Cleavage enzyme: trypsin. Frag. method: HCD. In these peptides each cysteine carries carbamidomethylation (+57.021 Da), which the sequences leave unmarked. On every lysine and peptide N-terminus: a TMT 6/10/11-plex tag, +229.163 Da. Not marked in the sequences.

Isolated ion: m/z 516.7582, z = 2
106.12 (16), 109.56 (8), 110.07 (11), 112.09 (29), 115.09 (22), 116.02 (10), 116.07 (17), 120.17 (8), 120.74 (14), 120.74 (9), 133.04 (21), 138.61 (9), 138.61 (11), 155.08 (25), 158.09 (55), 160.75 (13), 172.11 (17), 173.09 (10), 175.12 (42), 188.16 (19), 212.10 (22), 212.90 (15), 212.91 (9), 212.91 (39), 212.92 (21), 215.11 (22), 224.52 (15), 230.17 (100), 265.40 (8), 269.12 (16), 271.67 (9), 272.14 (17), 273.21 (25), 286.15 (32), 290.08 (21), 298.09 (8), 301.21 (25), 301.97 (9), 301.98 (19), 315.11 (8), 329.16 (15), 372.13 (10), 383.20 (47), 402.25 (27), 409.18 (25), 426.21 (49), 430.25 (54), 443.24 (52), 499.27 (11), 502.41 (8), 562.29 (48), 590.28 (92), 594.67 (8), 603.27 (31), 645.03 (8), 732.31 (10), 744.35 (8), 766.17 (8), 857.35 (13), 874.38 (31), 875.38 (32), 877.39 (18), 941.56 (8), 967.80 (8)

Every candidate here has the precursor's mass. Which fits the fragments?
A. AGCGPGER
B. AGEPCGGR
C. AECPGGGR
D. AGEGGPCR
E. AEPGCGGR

Answer: C
Matched fragment ions of the b and y series: 3 for A, 4 for B, 8 for C, 3 for D and 6 for E.

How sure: firm
Fragment ions:
m/z 175.12: y1 +R
m/z 443.24: y5
m/z 603.27: y6 +C
m/z 732.31: y7 +E
m/z 301.21: b1 +A
m/z 430.25: b2 +E
m/z 590.28: b3 +C
m/z 744.35: b5 +PG
m/z 158.09: y1-17
m/z 215.11: y2-17
m/z 272.14: y3-17
m/z 329.16: y4-17
m/z 426.21: y5-17
m/z 273.21: a1
m/z 402.25: a2
m/z 562.29: a3
m/z 212.10: internal PGG
m/z 269.12: internal PGGG
m/z 315.11: internal CPG
m/z 372.13: internal CPGG
m/z 112.09: imm R-17
m/z 133.04: imm C(cam)
m/z 230.17: tag ion